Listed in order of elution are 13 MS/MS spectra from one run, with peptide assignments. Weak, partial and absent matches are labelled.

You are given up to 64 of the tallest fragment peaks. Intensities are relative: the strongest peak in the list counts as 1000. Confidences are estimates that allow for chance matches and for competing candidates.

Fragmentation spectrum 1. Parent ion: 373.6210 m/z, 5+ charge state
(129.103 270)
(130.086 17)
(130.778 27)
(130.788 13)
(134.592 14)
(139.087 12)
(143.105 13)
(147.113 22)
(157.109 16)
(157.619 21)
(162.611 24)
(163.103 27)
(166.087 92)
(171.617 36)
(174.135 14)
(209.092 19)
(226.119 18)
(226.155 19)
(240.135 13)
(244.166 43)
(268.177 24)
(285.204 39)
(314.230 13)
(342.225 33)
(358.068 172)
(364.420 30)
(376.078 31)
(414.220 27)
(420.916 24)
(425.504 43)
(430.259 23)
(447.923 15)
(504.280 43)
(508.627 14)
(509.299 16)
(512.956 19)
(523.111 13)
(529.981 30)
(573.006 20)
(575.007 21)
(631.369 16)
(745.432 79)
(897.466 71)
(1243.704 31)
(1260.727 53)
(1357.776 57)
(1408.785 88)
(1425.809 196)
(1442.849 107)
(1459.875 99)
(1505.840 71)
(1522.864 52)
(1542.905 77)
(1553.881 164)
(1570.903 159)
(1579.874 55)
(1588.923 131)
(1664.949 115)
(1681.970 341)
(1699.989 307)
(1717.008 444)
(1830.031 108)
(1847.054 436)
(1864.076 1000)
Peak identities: y1 +F = 166.087, y6(2+) = 414.220, y11 = 1425.809, y12 +P = 1522.864, y13 +G = 1579.874, b2 +RK = 285.204, b2(2+) = 143.105, b3 +G = 342.225, b3(2+) = 171.617, b12 = 1442.849, b13 +Q = 1570.903, y11-NH3 = 1408.785, y12-NH3 = 1505.840, b2-NH3 = 268.177, b2-NH3(2+) = 134.592, b3-H2O(2+) = 162.611, b3-NH3(2+) = 163.103, b13-NH3 = 1553.881, b14-NH3 = 1681.970, a3 = 314.230, a13 = 1542.905, p = 1864.076
Best match: RKGPSAKRRYKNQKF
Confidence: 99%
Precursor mass error: -0.9 ppm

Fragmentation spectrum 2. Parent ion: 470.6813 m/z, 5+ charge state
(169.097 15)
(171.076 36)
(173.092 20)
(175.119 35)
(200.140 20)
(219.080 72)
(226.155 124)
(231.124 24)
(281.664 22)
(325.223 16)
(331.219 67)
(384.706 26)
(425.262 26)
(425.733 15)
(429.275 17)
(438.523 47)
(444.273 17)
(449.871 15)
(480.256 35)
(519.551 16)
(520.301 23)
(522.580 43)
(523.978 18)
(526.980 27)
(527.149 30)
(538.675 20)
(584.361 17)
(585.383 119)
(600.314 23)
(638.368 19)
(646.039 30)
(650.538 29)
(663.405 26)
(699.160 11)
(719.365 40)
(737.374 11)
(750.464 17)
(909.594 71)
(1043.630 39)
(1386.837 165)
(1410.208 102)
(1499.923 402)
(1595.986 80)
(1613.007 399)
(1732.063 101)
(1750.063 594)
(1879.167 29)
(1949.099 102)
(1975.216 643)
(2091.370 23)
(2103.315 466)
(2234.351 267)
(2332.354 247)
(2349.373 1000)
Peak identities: y1 +R = 175.119, y2 +R = 331.219, y12 = 1386.837, y13 +L = 1499.923, y13(2+) = 750.464, y14 +L = 1613.007, y15 +H = 1750.063, y17 +PK = 1975.216, y18 +K = 2103.315, y19 +M = 2234.351, b5 = 600.314, b6 +H = 737.374, b7(2+) +L = 425.733, y14-NH3 = 1595.986, y15-H2O = 1732.063, b6-H2O = 719.365, a2 = 219.080, p = 2349.373, int KA = 200.140, int KP = 226.155
Best match: DMKPKHLLSGKRKAGKKDRR
Confidence: 90%
Precursor mass error: +0.1 ppm

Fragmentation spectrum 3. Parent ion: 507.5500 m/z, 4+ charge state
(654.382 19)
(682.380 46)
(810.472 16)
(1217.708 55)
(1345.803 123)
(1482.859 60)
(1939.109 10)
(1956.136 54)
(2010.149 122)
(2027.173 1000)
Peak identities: y10 = 1217.708, y11 +K = 1345.803, y12 +H = 1482.859, b5 = 682.380, b6 +K = 810.472, a5 = 654.382, p = 2027.173
Best match: RKPYHKKRKYELGRPA
Confidence: 60%

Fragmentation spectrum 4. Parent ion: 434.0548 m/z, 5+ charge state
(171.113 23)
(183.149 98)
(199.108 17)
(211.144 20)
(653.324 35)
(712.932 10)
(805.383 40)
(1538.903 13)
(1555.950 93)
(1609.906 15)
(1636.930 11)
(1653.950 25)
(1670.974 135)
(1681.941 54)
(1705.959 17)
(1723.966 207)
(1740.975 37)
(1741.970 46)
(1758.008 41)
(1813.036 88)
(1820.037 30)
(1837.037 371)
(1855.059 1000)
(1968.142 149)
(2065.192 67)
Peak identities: y13 = 1555.950, y14 +D = 1670.974, y15 +S = 1758.008, y16 +P = 1855.059, y17 +I = 1968.142, y18 +P = 2065.192, b2 +TP = 199.108, y14-NH3 = 1653.950, y15-NH3 = 1740.975, y16-H2O = 1837.037, a2 = 171.113, int PI-CO = 183.149, int PI = 211.144, y15-NH3 13C = 1741.970
Best match: TPIPSDSTRRKGGRRGRRL
Confidence: 90%
Precursor mass error: +0.5 ppm

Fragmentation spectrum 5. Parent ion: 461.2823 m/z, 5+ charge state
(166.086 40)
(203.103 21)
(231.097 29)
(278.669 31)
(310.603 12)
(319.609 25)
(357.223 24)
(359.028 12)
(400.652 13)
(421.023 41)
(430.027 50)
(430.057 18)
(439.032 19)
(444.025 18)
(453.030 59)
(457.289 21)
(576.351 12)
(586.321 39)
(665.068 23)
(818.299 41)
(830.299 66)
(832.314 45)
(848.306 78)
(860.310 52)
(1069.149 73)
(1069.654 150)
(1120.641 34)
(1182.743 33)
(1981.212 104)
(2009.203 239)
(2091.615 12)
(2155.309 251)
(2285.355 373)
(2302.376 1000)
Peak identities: y1 +F = 166.086, y9 = 1120.641, b4(2+) = 278.669, b9 = 1069.654, b9(3+) = 357.223, b10 +I = 1182.743, b17 = 2009.203, b18(2+) +K = 1069.149, a17 = 1981.212, p(4+) = 576.351, p = 2302.376
Best match: RRKDAKSVKIKKNKDNVKF
Confidence: 90%
Precursor mass error: -0.3 ppm

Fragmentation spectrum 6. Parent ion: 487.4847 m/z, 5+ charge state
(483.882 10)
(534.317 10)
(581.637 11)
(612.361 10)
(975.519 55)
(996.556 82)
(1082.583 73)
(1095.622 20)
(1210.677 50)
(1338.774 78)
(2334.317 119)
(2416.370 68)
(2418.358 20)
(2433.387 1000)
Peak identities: y9 = 1082.583, y10 +K = 1210.677, y11 +K = 1338.774, y22 = 2334.317, b11 = 996.556, b12 +V = 1095.622, b13(2+) +K = 612.361, p-H2O(5+) = 483.882, p = 2433.387
Best match: VARKSAPATGGVKKPHRYRPGTV
Confidence: 60%

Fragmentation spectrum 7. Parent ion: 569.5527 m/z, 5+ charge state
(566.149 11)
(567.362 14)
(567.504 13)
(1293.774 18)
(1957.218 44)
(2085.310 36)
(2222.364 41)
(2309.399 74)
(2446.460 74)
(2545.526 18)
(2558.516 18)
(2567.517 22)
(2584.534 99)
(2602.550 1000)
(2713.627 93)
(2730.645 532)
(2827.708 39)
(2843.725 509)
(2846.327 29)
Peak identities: y16 = 1957.218, y17 +K = 2085.310, y18 +H = 2222.364, y19 +S = 2309.399, y20 +H = 2446.460, y21 +V = 2545.526, y22 +G = 2602.550, y23 +K = 2730.645, y22-H2O = 2584.534, y23-NH3 = 2713.627, p-NH3(5+) = 566.149, p = 2843.725
Best match: LKGVHSHKKKKIRTSPTFRRPKTL
Confidence: 90%
Precursor mass error: +0.9 ppm

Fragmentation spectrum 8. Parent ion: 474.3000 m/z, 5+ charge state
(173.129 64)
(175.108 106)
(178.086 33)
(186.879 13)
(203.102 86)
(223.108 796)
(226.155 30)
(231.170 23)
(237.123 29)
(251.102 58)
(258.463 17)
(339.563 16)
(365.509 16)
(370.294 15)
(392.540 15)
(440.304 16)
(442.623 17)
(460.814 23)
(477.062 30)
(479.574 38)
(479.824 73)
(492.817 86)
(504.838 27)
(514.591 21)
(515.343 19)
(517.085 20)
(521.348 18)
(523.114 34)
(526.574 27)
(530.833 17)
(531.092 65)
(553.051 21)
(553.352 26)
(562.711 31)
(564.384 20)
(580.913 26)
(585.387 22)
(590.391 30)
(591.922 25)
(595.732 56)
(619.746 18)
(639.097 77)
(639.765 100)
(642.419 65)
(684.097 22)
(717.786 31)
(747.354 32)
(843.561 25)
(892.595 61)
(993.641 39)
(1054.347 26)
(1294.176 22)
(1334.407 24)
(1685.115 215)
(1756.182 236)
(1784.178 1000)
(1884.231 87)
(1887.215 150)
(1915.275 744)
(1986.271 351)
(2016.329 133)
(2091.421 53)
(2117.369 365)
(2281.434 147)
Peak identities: y2 +VL = 231.170, y10(2+) = 591.922, y13(3+) +NKH = 521.348, y16 +PKK = 1915.275, y16(3+) = 639.097, y17 +T = 2016.329, y18 +T = 2117.369, b2 +SY = 251.102, a2 = 223.108
Best match: SYTTPKKNKHKRKKVKLAVL
Confidence: 90%
Precursor mass error: -0.1 ppm

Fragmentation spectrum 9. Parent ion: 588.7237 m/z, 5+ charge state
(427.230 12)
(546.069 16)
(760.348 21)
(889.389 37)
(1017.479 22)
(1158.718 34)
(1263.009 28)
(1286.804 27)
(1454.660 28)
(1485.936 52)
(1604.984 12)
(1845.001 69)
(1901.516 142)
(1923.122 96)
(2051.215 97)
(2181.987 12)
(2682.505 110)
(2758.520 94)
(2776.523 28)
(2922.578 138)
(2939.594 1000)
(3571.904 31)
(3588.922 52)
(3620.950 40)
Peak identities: y5 = 760.348, y6 +E = 889.389, y7 +K = 1017.479, y10 +HYH = 1454.660, b9 = 1158.718, b10 +K = 1286.804, b12 +AK = 1485.936, b15 +HYH = 1923.122, b16 +K = 2051.215, b21 = 2758.520, b13-H2O = 1604.984, p = 2939.594
Best match: KARRKLIYEKAKHYHKEYRQMY
Confidence: 90%
Precursor mass error: -1.5 ppm

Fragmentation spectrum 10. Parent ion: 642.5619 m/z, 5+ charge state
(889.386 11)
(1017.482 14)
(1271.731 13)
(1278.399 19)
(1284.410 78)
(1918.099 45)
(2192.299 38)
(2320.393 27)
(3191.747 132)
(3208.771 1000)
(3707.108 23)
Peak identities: y6 = 889.386, y7 +K = 1017.482, b17 = 2192.299, b18 +K = 2320.393, p = 3208.771
Best match: LRKARRKLIYEKAKHYHKEYRQMY
Confidence: 60%

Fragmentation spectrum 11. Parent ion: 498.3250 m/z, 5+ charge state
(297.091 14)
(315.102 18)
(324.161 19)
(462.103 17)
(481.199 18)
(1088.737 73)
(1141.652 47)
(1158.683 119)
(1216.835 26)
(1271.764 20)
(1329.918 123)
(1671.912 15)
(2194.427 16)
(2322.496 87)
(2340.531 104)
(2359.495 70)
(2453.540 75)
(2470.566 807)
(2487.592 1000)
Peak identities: y8 = 1088.737, y9 +K = 1216.835, y10 +L = 1329.918, y18 = 2359.495, b9 = 1158.683, b10 +L = 1271.764, b17 = 2194.427, b18 +K = 2322.496, b9-NH3 = 1141.652, p = 2487.592
Best match: KKKRRNFAELKIKRLRKKF
Confidence: 90%
Precursor mass error: -1.1 ppm

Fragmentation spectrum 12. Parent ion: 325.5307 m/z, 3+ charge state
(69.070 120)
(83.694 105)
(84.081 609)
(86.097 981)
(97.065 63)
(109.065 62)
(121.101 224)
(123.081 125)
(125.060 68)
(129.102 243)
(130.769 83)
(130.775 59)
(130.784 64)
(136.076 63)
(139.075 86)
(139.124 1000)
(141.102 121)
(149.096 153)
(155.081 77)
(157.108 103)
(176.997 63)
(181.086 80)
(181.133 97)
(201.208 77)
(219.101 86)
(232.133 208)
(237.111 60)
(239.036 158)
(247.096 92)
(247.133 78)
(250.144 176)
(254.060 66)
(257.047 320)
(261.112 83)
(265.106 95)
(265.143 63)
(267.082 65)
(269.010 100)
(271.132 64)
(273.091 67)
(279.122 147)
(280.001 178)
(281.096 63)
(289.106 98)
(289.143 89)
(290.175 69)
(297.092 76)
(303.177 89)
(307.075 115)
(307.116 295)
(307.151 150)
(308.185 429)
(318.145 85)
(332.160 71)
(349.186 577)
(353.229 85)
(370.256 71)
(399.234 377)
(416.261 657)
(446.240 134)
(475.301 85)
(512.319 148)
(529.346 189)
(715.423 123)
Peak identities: y3 +RQI = 416.261, y4 +I = 529.346, b3 +KYG = 349.186, b4 +P = 446.240, b6 +IR = 715.423, y3-NH3 = 399.234, y4-NH3 = 512.319, b3-NH3 = 332.160, int YGP = 318.145, imm(K-NH3) = 84.081, imm(L/I) = 86.097, imm(Y) = 136.076
Best match: KYGPIRQI
Confidence: 95%
Precursor mass error: -0.6 ppm

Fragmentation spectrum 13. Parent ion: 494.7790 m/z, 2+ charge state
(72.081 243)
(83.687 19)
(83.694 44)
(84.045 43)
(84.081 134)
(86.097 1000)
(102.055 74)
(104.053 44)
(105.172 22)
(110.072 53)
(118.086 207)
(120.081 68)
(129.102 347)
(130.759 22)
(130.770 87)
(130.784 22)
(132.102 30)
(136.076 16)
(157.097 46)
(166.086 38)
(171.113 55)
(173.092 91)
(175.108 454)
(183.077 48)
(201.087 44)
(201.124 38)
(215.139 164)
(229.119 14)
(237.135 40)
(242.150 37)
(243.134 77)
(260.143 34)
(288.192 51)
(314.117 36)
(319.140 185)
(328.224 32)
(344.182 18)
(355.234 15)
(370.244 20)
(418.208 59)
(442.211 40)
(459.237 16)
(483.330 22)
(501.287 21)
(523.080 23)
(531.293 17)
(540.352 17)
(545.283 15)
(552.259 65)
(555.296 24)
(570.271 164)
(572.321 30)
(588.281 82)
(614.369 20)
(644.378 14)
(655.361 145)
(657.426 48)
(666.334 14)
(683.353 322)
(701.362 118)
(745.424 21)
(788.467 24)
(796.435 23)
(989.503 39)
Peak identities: y1 +V = 118.086, y2 +G = 175.108, y3 +L = 288.192, y6 +KQI = 657.426, y7 +M = 788.467, b2 +EA = 201.087, b5 +MKQ = 588.281, b6 +I = 701.362, y2-H2O = 157.097, b2-H2O = 183.077, b3-H2O = 314.117, b4-H2O = 442.211, b5-H2O = 570.271, b6-H2O = 683.353, b7-H2O = 796.435, a1 = 102.055, a2 = 173.092, int LG = 171.113, int QI = 242.150, int MK = 260.143, int QIL = 355.234, int KQI = 370.244, int AMKQ = 459.237, int KQIL = 483.330, int MKQI = 501.287, imm(V) = 72.081, imm(E-H2O) = 84.045, imm(K-NH3) = 84.081, imm(L/I) = 86.097, imm(M) = 104.053
Best match: EAMKQILGV
Confidence: 99%
Precursor mass error: +1.2 ppm

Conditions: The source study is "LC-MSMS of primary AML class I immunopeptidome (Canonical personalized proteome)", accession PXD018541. Material from Homo sapiens was analysed. Conditions of this sample: material: leukemic blasts; clinical group: acute myeloid leukemia; extract: MHC class I peptides. Proteolytic digestion was not part of the sample preparation. Acquisition instrument: Q Exactive HF.